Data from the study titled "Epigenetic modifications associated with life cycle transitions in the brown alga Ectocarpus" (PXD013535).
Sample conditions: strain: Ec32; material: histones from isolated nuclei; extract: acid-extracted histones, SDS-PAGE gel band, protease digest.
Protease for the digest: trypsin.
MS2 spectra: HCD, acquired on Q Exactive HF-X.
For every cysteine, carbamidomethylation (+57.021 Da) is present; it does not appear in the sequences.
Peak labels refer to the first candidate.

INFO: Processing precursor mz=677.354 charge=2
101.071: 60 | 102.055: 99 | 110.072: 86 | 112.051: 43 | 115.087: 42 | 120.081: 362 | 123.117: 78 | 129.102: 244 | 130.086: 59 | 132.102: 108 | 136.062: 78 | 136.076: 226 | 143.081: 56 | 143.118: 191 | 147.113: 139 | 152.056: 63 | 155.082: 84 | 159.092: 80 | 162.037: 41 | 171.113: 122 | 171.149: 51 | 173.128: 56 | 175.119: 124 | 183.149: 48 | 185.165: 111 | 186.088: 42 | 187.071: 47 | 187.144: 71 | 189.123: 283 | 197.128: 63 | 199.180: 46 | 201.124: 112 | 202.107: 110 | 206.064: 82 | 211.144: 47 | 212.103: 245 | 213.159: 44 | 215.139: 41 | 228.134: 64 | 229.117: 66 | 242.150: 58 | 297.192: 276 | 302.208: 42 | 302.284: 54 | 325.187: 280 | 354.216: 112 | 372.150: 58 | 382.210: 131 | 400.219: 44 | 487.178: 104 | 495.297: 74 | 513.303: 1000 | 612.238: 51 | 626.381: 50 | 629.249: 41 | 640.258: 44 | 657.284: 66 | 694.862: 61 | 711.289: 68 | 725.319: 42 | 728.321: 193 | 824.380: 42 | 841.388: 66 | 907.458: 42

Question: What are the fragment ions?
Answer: 132.102 -> y1 +L, 189.123 -> y2 +G, 302.208 -> y3 +L, 513.303 -> y6 +PGG, 626.381 -> y7 +I, 143.081 -> b2 +AA, 242.150 -> b3 +V, 657.284 -> b7, 728.321 -> b8 +A, 171.113 -> y2-18, 640.258 -> b7-17, 711.289 -> b8-17, 824.380 -> b9-17, 115.087 -> a2, 212.103 -> internal-PGG, 228.134 -> internal-GGL, 325.187 -> internal-IPGG, 372.150 -> internal-DANA, 382.210 -> internal-PGGLG

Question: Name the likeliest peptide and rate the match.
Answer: AAVDDANAIPGGLGL (0.99)